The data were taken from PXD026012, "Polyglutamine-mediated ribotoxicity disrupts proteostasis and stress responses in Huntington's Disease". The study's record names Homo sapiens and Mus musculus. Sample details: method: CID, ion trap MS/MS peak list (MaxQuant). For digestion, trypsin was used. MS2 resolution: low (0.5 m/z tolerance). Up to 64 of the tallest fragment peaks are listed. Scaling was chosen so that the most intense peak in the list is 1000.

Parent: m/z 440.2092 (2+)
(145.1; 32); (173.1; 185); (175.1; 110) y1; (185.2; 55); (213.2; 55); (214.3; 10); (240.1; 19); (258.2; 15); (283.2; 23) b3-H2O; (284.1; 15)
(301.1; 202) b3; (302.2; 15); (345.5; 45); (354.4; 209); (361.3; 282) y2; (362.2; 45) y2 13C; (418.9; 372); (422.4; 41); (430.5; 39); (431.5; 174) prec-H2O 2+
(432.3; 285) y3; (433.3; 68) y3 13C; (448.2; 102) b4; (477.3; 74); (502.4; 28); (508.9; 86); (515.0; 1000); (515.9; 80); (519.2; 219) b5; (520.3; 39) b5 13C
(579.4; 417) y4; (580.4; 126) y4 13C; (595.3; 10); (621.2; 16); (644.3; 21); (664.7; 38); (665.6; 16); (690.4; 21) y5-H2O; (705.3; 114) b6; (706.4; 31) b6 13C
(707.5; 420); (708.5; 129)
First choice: [+57.0215]-GGEFAWR (65%)
Precursor neutral mass: 878.404 Da